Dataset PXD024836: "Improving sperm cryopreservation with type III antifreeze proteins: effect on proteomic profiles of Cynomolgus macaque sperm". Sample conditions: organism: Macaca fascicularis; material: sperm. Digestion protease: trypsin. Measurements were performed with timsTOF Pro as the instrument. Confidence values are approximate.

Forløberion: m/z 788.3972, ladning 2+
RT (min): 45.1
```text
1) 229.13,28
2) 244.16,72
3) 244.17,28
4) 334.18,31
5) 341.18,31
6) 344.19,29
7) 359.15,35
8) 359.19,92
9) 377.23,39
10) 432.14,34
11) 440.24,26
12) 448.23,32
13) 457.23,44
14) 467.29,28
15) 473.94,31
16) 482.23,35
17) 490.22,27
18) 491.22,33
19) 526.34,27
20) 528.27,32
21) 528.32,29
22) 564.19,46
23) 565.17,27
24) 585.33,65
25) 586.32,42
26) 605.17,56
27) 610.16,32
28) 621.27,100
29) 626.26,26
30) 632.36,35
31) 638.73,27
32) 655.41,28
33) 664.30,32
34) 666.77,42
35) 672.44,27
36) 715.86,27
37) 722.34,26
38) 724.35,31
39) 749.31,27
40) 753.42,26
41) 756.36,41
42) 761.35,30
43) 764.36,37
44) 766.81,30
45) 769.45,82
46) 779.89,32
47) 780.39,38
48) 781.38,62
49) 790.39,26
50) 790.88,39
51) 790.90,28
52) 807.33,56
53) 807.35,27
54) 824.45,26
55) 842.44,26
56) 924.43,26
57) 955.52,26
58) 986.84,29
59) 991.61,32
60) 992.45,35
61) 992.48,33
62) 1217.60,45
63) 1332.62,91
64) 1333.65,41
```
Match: KNTLQAIWMMDPK
Certainty: very strong
Mods: none
Molecular formula: C70H114N18O19S2
Explained intensity: 36%
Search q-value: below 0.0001
Matched peaks:
  244.16 y2
  341.18 y3-H2O
  344.19 b3
  359.19 y3
  440.24 b4-NH3
  564.19 WMMD internal
  585.33 b5
  621.27 y5
  724.35 y12 2+
  769.45 b7
  779.89 precursor-NH3 2+
  780.39 precursor-NH3 2+ iso1
  807.35 y6
  955.52 b8
  1217.60 b10
  1332.62 b11
  1333.65 y11